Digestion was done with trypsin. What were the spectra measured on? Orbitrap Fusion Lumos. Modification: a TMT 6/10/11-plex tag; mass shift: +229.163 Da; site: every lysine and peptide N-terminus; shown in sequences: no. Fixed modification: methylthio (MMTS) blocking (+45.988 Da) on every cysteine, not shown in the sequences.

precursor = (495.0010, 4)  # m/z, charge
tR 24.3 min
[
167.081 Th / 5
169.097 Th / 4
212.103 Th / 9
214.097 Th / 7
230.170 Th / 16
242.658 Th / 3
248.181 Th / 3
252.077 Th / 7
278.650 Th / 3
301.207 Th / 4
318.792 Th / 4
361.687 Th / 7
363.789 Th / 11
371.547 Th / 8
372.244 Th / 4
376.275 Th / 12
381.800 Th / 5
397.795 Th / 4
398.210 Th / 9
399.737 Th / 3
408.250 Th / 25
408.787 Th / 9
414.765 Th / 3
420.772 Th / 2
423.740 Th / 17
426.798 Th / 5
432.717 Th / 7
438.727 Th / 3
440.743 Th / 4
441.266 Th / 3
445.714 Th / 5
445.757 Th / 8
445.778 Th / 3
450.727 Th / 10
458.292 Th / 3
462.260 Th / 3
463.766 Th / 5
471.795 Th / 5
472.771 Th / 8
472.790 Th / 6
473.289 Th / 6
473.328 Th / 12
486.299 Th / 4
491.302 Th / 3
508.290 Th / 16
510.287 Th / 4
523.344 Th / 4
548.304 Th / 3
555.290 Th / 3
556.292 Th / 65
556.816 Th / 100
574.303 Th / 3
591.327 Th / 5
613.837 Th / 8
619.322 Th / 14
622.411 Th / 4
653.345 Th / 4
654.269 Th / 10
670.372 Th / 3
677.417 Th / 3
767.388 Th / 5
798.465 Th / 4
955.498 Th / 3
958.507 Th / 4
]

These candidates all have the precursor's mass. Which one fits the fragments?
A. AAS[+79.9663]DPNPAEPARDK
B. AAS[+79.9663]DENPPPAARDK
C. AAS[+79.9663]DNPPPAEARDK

Chosen: A (AAS[+79.9663]DPNPAEPARDK).

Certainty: 99%
Peak labels:
169.10  int. PA
212.10  int. PN
230.17  tag ion
301.21  b1
371.55  y8+++
372.24  b2
376.28  y1
399.74  y5-NH3++
408.25  y5++
441.27  b3-H3PO4
463.77  y6-H2O++
472.77  y6++
473.29  y2-H2O
491.30  y2
508.29  y7++
548.30  y8-NH3++
556.29  b4-H3PO4
556.82  y8++
613.84  y9++
653.35  b5-H3PO4
654.27  b4
767.39  b6-H3PO4
798.47  y5-NH3